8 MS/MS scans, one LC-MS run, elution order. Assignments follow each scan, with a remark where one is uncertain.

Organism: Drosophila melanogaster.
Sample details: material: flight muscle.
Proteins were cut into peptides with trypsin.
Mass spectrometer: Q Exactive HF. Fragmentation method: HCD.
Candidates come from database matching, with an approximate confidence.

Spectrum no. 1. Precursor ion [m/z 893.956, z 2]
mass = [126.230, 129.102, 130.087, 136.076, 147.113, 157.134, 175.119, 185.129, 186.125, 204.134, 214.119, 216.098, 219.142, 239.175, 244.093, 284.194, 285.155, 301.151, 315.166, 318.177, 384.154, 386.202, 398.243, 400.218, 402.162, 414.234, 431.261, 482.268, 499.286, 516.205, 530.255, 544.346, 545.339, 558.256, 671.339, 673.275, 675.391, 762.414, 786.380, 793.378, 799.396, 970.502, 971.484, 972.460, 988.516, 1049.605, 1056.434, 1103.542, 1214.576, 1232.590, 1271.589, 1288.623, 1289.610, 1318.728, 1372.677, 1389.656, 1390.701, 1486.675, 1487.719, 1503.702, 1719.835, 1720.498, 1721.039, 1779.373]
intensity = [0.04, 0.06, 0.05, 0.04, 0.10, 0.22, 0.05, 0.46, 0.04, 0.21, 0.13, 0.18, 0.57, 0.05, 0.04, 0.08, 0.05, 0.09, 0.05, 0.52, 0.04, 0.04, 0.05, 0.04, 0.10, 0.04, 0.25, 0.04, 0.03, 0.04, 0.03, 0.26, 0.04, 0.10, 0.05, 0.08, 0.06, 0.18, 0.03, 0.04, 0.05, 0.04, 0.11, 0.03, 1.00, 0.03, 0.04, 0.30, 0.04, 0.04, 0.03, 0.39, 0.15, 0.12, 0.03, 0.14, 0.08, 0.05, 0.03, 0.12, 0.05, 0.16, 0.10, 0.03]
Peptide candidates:
1) LAVNTGQDPESMLINGK (prob. 99%)
Molecular formula: C75H127N21O27S
Backbone bonds with an ion: 13 of 16
Explained peaks: y1 +K 147.113 | y2 +G 204.134 | y3 +N 318.177 | y4 +I 431.261 | y5 +L 544.346 | y6 +M 675.391 | y7 +S 762.414 | y9 +PE 988.516 | y10 +D 1103.542 | y12 +GQ 1288.623 | y13 +T 1389.656 | y14 +N 1503.702 | b2 +LA 185.129 | b3 +V 284.194 | b4 +N 398.243 | b5 +T 499.286 | b8 +GQD 799.396 | y1-H2O 129.102 | y1-NH3 130.087 | y2-H2O 186.125 | y3-NH3 301.151 | y4-NH3 414.234 | y9-H2O 970.502 | y9-NH3 971.484 | y11-NH3 1214.576 | y12-NH3 1271.589 | y14-NH3 1486.675 | y15-NH3^2 793.378 | a2 157.134 | int. VN 214.119 | int. NT 216.098 | int. QD 244.093 | int. AVN 285.155 | int. VNT 315.166 | int. AVNT 386.202 | int. TGQD 402.162 | int. PESML 558.256 | int. PESMLI 671.339

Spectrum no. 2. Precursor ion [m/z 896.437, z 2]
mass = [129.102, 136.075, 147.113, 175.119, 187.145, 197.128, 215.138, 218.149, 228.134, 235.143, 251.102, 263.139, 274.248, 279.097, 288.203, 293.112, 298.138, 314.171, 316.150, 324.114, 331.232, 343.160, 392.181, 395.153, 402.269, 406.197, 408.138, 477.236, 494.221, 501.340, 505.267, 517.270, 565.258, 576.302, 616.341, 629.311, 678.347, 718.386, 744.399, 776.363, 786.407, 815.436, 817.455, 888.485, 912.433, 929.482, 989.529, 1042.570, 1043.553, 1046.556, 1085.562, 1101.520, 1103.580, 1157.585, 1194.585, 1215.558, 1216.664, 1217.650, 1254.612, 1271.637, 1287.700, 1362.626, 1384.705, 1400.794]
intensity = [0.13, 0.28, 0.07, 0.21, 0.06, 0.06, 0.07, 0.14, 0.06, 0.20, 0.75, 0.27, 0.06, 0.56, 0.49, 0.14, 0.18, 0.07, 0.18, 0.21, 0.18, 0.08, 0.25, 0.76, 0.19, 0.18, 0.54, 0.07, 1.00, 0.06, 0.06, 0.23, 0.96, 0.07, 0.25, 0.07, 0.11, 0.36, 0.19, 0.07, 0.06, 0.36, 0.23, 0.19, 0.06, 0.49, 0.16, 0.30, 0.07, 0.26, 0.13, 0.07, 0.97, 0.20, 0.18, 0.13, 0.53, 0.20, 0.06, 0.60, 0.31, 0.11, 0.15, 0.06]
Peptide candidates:
1) DYEINDLNAQVNDLR (prob. 90%)
Molecular formula: C75H118N22O29
Backbone bonds with an ion: 12 of 14
Explained peaks: y1 +R 175.119 | y2 +L 288.203 | y4 +ND 517.270 | y5 +V 616.341 | y6 +Q 744.399 | y7 +A 815.436 | y8 +N 929.482 | y9 +L 1042.570 | y10 +D 1157.585 | y11 +N 1271.637 | y12 +I 1384.705 | b2 +DY 279.097 | b3 +E 408.138 | y11-NH3 1254.612 | a2 251.102 | int. IND 343.160 | int. YEI 406.197 | Imm-Y 136.075
Apparently also in the isolation window: VYELALGGTAVGTGLNTR (2+, m/z 896.49): b2 263.139 | b3 392.181 | b4 505.267 | b5 576.302 | y7 718.386 | y8 817.455 | y9 888.485 | y11 1046.556 | y12 1103.580 | y13 1216.664 | y14 1287.700

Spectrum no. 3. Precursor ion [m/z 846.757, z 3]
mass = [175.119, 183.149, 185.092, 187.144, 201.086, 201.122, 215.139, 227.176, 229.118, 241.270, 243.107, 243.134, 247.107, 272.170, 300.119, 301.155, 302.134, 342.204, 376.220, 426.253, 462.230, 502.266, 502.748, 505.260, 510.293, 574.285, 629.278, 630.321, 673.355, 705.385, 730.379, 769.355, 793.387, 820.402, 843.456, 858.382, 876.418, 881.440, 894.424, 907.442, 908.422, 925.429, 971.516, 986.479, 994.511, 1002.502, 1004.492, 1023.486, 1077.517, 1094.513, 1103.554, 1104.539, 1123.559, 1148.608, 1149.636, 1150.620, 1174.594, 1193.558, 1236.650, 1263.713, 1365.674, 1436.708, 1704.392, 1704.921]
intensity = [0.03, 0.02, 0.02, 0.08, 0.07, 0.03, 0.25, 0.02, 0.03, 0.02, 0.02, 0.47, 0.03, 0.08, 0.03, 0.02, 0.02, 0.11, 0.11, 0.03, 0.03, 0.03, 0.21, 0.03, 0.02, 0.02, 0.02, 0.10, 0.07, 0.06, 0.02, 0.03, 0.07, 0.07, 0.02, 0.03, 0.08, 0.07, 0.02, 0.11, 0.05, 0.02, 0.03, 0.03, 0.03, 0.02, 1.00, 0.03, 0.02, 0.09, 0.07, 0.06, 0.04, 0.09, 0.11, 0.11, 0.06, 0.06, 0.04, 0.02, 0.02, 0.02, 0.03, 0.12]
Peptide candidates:
1) LEVPAYGLQYTEAVPSDSLESAAK (prob. 99%)
Molecular formula: C113H176N26O40
Backbone bonds with an ion: 15 of 23
Explained peaks: y4 376.220 | y5 +E 505.260 | y7 +SL 705.385 | y8 +D 820.402 | y9 +S 907.442 | y10 +P 1004.492 | y10^2 502.748 | y11 +V 1103.554 | y12 +A 1174.594 | b2 +LE 243.134 | b3 +V 342.204 | b5 +PA 510.293 | b6 +Y 673.355 | b7 +G 730.379 | b8 +L 843.456 | b9 +Q 971.516 | y2-NH3 201.122 | y10-H2O 986.479 | a2 215.139 | int. PS 185.092 | int. EA 201.086 | int. EV 229.118 | int. PSD 300.119 | int. TEA 302.134 | int. PAYGL 502.266 | int. PSDSLE 629.278 | int. PAYGLQ 630.321

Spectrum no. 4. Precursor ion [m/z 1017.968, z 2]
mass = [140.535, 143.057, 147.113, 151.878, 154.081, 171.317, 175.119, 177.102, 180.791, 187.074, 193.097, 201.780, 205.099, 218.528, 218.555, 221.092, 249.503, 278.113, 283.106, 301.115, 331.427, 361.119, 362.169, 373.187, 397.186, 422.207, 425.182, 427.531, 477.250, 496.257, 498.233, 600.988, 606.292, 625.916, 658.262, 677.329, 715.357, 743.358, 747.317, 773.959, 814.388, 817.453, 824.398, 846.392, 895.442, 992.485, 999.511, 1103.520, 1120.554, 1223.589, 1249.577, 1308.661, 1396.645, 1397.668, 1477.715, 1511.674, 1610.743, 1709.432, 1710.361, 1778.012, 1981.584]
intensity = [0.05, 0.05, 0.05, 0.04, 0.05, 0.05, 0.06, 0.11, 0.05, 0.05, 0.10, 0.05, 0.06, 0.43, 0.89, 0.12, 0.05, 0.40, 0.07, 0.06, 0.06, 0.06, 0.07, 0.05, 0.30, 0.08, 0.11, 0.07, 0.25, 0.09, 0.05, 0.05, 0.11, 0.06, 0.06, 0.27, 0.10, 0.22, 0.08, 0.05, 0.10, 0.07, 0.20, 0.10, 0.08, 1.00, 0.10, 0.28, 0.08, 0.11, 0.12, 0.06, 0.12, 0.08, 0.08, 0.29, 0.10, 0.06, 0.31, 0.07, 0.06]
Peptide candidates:
1) GYGFVDFEQPAFAEC[Carbamidomethyl]AVK (prob. 99%)
Molecular formula: C94H131N21O28S
Backbone bonds with an ion: 14 of 17
Explained peaks: y1 +K 147.113 | y4 +C[Carbamidomethyl]AV 477.250 | y5 +E 606.292 | y6 +A 677.329 | y7 +F 824.398 | y8 +A 895.442 | y9 +P 992.485 | y10 +Q 1120.554 | y11 +E 1249.577 | y12 +F 1396.645 | y13 +D 1511.674 | y14 +V 1610.743 | b2 +GY 221.092 | b3 +G 278.113 | b4 +F 425.182 | y10-NH3 1103.520 | a2 193.097 | a4 397.186 | int. GF-CO 177.102 | int. GF 205.099 | int. AEC[Carbamidomethyl] 361.119 | int. FVD 362.169

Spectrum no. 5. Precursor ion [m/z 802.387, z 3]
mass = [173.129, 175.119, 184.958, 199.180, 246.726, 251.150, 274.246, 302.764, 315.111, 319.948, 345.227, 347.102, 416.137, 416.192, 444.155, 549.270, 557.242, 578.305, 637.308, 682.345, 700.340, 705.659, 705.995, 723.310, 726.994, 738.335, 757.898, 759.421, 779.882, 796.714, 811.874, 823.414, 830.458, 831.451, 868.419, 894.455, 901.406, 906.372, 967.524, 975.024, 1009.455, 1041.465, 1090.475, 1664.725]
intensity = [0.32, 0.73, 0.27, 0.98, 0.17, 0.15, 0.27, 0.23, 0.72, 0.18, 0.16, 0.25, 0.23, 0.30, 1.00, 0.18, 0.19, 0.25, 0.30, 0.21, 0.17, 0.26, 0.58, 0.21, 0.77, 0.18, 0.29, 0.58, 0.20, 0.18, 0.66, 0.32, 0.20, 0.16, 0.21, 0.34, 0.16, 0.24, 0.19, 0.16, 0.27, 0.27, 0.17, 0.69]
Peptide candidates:
1) LLPGC[Carbamidomethyl]EIFSDAGNHASMIM[Oxidation]GIR (prob. 45%)
2) LLPGC[Carbamidomethyl]EIFSDAGNHASM[Oxidation]IMGIR (prob. 45%)
The site of the modification is ambiguous.
Explained peaks (best match): y1 +R 175.119 | y3 +GI 345.227 | y7 823.414 | y8 +A 894.455 | y12^2 637.308 | y14^2 +SD 738.335 | y15^2 +F 811.874 | y16^2 +I 868.419 | y19^2 +GC[Carbamidomethyl]E 1041.465 | y20^3 +P 726.994 | y7-CH4SO 759.421 | y8-CH4SO 830.458 | a2 199.180 | precursor-NH3^3 796.714 | int. PGC[Carbamidomethyl] 315.111 | int. GC[Carbamidomethyl]E 347.102 | int. PGC[Carbamidomethyl]E 444.155 | int. PGC[Carbamidomethyl]EI 557.242

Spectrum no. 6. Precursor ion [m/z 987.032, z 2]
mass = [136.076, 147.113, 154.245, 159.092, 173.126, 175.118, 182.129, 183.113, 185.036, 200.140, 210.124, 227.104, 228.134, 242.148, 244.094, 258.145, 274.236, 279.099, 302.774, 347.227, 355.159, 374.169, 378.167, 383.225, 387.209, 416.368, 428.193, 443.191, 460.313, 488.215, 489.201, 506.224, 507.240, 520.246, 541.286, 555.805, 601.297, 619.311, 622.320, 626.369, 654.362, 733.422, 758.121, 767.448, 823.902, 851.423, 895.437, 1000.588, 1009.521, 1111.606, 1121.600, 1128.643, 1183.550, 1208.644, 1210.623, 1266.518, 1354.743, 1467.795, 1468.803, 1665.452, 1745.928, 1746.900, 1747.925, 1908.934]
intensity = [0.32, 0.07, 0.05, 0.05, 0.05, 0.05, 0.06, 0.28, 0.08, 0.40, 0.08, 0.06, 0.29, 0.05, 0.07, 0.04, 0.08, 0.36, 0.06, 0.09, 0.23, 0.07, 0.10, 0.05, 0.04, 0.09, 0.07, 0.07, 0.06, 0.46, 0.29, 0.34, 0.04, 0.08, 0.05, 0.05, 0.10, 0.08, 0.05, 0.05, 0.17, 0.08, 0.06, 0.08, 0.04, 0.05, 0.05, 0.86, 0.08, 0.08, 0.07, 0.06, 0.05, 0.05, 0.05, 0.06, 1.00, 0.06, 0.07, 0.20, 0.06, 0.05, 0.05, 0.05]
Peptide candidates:
1) QVYDLPEQPGLC[Carbamidomethyl]LLLSK (prob. 90%)
Molecular formula: C89H145N21O27S
Backbone bonds with an ion: 9 of 16
Explained peaks: y1 +K 147.113 | y3 +LS 347.227 | y4 +L 460.313 | y6 +C[Carbamidomethyl]L 733.422 | y9 +PGL 1000.588 | y10 +Q 1128.643 | y12 +PE 1354.743 | y13 +L 1467.795 | y15 +YD 1745.928 | b2 +QV 228.134 | b4 +YD 506.224 | b5 +L 619.311 | y10-NH3 1111.606 | b2-H2O 210.124 | b3-NH3 374.169 | b4-H2O 488.215 | b4-NH3 489.201 | b5-H2O 601.297 | a2 200.140 | int. PE 227.104 | int. YD 279.099 | int. PEQ 355.159 | int. VYD 378.167 | int. PGLC[Carbamidomethyl] 428.193 | int. PEQPGL 622.320 | int. PGLC[Carbamidomethyl]LL 654.362 | Imm-Y 136.076 | y13 iso1 1468.803

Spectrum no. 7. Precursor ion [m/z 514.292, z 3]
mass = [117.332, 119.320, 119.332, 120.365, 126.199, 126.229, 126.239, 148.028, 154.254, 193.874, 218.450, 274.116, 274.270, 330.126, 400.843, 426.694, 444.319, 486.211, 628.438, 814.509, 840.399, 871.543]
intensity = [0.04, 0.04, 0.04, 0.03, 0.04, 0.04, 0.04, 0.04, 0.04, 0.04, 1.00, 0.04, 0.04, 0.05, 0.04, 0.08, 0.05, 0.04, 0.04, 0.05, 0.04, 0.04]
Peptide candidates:
1) GGEELAAVDAAILLAK (prob. 90%)
Molecular formula: C68H117N17O23
Backbone bonds with an ion: 4 of 15
Explained peaks: y4 444.319 | y6 +AI 628.438 | y8 +DA 814.509 | b5 486.211

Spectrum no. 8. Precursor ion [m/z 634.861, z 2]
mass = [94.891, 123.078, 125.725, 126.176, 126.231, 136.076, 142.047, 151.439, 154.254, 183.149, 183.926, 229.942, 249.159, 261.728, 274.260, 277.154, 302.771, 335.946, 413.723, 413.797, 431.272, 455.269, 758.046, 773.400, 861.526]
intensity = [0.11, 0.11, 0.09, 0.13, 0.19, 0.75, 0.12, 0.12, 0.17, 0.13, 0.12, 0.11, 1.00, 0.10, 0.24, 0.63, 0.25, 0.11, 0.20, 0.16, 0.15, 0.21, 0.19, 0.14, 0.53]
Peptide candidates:
1) YLMPLLMLFK (prob. 60%)
Explained peaks: y7 861.526 | y7^2 431.272 | b2 +YL 277.154 | a2 249.159 | int. LMPL 455.269 | Imm-Y 136.076